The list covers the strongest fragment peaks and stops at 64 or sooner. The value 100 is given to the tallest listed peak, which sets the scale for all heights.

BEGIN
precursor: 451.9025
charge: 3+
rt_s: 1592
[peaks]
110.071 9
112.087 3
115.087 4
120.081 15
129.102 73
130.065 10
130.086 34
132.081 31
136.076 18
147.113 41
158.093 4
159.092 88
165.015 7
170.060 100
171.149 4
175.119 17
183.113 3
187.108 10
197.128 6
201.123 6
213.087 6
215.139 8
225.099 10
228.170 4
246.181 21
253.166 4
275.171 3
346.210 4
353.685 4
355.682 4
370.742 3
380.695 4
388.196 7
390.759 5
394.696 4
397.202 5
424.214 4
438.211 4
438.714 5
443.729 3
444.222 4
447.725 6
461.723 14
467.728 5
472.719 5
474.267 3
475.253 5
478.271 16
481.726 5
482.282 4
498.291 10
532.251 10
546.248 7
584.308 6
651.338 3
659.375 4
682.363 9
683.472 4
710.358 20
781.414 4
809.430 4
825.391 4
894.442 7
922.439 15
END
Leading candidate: WPDLRHSSEVK [high, 90%]
Modifications: none; Formula: C60H92N18O18; Explained intensity: 43%
Assignments: 159.092 immonium W, 129.102 y1-18, 147.113 y1, 130.086 y1-17, 246.181 y2, 478.271 y8^2, 532.251 y5-17, 110.071 immonium H, 546.248 b9-17^2, 584.308 y10^2, 438.714 b7-17^2+i, 481.726 b8-17^2, 394.696 b6-17^2, 438.211 b7-17^2, 228.170 y2-18, 112.087 immonium R-17

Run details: Fragmentation used: HCD. These are synthetic peptides, not a digest.